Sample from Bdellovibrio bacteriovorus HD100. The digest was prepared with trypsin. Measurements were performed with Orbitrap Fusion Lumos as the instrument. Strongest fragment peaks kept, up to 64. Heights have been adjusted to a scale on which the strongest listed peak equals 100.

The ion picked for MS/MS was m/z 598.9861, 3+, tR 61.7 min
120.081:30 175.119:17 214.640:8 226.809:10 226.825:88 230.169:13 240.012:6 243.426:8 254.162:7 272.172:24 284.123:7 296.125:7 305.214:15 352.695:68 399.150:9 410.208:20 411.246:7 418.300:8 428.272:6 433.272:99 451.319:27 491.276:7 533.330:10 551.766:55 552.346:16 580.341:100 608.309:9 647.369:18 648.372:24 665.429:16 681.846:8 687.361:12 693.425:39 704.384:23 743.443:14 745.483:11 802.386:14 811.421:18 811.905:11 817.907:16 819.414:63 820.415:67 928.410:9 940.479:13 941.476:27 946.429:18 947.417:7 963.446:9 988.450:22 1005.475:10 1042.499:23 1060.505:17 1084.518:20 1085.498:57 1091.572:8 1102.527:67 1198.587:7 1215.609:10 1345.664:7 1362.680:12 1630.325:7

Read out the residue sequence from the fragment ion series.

Precursor m/z 598.9861 at 3+ works out to 1793.936 Da neutral mass.

y series, C-terminal residue first, counted from water plus a proton (19.018):
y1 175.119: +156.101 = R
y2 272.172: +97.053 = P
y3 428.272: +156.100 = R
y5 704.384: +276.112 = possibly E + F
y6 819.414: +115.030 = D
y(n) 1005.475: +186.061 = possibly W, or A + D, or E + G
y(n) 1102.527: +97.052 = P
y(n) 1215.609: +113.082 = L/I
y(n) 1362.680: +147.071 = F
From the final y ion to the whole peptide (MH+): 432.26 = Q with the terminal +304.21

Stepping through the b ions from the N-terminus, beginning from a proton (1.007):
b1 433.272: +432.265 = Q with the terminal +304.21
b2 580.341: +147.069 = F
b3 693.425: +113.084 = L/I
b(n) 1091.572: +398.147 = residues left unassigned

Sequence with mass gaps: [TMTpro]-QFLP[186.061 Da]D[276.112 Da]RPR. L is written for L/I.

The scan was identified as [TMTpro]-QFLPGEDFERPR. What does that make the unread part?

186.061 = GE (calculated 186.064)
276.112 = FE (calculated 276.111)
The whole peptide comes to 1793.939 Da, against 1793.936 measured.

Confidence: near certain, 99%
Matched peaks:
* 120.081 = imm(F)
* 175.119 = y1
* 214.640 = y3++
* 254.162 = y2-H2O
* 272.172 = y2
* 284.123 = internal PGE
* 305.214 = tag ion
* 352.695 = y5++
* 399.150 = internal PGED
* 410.208 = y6++
* 411.246 = y3-NH3
* 428.272 = y3
* 433.272 = b1
* 551.766 = y9++
* 552.346 = a2
* 580.341 = b2
* 608.309 = y10++
* 665.429 = a3
* 681.846 = y11++
* 687.361 = y5-NH3
* 693.425 = b3
* 704.384 = y5
* 802.386 = y6-NH3
* 819.414 = y6
* 988.450 = y8-NH3
* 1005.475 = y8
* 1084.518 = y9-H2O
* 1085.498 = y9-NH3
* 1091.572 = b7
* 1102.527 = y9
* 1198.587 = y10-NH3
* 1215.609 = y10
* 1345.664 = y11-NH3
* 1362.680 = y11